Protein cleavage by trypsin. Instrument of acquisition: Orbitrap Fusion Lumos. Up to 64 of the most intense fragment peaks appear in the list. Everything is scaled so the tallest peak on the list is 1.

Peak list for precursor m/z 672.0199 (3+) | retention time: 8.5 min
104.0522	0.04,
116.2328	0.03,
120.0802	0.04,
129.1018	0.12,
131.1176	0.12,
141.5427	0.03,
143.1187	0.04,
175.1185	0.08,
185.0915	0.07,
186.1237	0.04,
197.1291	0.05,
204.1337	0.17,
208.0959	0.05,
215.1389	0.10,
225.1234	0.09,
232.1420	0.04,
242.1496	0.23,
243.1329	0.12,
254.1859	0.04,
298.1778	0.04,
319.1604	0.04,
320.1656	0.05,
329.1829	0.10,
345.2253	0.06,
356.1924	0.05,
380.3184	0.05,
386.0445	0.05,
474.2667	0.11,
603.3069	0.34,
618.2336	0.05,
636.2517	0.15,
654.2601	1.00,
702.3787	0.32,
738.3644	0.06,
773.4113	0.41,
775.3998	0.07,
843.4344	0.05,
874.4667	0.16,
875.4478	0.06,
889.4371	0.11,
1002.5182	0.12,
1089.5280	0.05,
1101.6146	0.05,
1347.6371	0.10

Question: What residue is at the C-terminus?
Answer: Arginine (R).

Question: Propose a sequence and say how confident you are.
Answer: LQSPIKEENTTAVEEIGR
ID confidence: firm, 99%

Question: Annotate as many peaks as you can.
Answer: y1 = 175.1185; internal-SP = 185.0915; internal-EI-CO = 215.1389; b2-NH3 = 225.1234; y2 = 232.1420; b2 = 242.1496; internal-EI = 243.1329; internal-SPI = 298.1778; b3 = 329.1829; y3 = 345.2253; y4 = 474.2667; y5 = 603.3069; y6 = 702.3787; y13++ = 738.3644; y7 = 773.4113; y15++ = 843.4344; y8 = 874.4667; y12 = 1347.6371

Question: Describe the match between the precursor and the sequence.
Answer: With a calculated m/z of 672.0199, the error comes to 0.0 ppm.

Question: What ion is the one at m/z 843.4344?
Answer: m/z 843.4344 corresponds to y15++, i.e. the last 15 residues (PIKEENTTAVEEIGR), charge 2+.

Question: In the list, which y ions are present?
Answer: y1, y2, y3, y4, y5, y6, y7, y8, y12, y13 and y15.

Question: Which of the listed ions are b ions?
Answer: b2 and b3.